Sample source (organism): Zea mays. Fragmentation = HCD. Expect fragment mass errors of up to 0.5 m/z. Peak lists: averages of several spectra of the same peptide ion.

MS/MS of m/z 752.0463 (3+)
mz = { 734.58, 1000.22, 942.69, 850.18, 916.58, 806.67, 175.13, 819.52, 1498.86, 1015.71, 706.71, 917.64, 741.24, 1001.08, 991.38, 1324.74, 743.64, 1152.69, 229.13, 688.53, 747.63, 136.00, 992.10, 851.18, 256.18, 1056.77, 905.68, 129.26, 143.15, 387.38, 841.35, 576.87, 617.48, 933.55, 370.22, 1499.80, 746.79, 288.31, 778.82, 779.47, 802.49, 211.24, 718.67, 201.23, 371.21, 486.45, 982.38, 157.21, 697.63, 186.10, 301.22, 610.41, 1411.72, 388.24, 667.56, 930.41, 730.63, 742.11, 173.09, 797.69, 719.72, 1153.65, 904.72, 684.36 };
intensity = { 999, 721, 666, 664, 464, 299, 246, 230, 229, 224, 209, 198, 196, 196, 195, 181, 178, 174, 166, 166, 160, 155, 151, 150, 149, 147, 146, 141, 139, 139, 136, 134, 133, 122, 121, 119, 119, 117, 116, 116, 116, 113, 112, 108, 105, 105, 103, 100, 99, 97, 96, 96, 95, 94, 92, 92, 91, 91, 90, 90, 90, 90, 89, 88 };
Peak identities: b2 at 143.15; y1-H2O at 157.21; y1 at 175.13; b3 at 256.18; y2 at 288.31; y3 at 387.38; y4 at 486.45; y10++ at 576.87; y5 at 617.48; y6 at 688.53; y13++ at 706.71; y7 at 802.49; y15++ at 806.67; b17++ at 819.52; y16++ at 850.18; y8 at 916.58; y8 isotope at 917.64; b10 at 930.41; y18-H2O++ at 933.55; y18++ at 942.69; y19++ at 1000.22; y9 at 1015.71; y20++ at 1056.77; y10 at 1152.69; y10 isotope at 1153.65; y12 at 1324.74; y13 at 1411.72; y14 at 1498.86; y14 isotope at 1499.80
Peptide call: AAIDGQSISSGDHVNNAMVVLR
Certainty: 99%
Calculated mass: 2253.1172 Da
Explained intensity: 55%
Cleavages seen: 18 of 21